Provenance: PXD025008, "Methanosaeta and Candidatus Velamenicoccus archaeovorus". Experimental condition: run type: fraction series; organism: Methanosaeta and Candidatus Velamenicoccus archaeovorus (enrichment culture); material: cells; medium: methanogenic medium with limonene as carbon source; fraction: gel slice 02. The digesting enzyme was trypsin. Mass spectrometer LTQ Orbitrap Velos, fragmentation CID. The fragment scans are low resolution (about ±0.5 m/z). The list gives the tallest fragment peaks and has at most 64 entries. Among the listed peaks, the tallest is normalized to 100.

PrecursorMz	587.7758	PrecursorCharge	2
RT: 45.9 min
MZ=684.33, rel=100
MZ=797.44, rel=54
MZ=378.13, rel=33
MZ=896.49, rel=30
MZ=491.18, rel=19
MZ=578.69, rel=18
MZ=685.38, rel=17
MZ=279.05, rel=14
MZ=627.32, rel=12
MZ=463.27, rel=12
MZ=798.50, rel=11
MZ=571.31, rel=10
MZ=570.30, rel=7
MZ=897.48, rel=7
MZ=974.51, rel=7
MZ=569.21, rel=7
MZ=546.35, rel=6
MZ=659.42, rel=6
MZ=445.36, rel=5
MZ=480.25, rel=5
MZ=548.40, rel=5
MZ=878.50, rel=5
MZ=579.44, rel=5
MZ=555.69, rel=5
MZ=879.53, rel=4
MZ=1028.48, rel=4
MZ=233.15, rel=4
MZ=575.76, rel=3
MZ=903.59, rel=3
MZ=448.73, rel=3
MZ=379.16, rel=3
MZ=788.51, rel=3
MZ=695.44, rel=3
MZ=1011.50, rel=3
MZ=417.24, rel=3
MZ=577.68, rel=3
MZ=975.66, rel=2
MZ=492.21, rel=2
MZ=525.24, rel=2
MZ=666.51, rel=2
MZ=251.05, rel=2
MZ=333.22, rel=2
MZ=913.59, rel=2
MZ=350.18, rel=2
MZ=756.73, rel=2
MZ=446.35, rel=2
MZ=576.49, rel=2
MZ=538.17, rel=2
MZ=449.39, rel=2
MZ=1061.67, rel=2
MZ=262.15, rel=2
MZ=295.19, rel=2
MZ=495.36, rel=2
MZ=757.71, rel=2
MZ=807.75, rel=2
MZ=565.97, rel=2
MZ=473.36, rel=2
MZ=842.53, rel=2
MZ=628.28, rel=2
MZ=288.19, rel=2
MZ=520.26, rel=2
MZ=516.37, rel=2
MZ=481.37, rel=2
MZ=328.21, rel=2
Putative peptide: YDVIGFM[Oxidation]ADK (99%)
Chemical formula: C53H79N11O17S
Matched intensity: 75%
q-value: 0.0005
Order not fixed by the main ion series: none
Labelled peaks:
a_2+ 251.05
b_2+ 279.05
y_3+ 333.22
a_3+ 350.18
b_3+ 378.13
b_3+ isotope 379.16
y_8++ 448.73
a_4+ 463.27
y_4+ 480.25
y_4+ isotope 481.37
b_4+ 491.18
b_4+ isotope 492.21
b_5+ 548.40
prec-H2O++ 578.69
y_5+ 627.32
y_5+ isotope 628.28
y_6+ 684.33
y_6+ isotope 685.38
b_6+ 695.44
y_7+ 797.44
y_7+ isotope 798.50
y_8-H2O+ 878.50
y_8+ 896.49
y_8+ isotope 897.48
b_8+ 913.59
y_9+ 1011.50
b_9+ 1028.48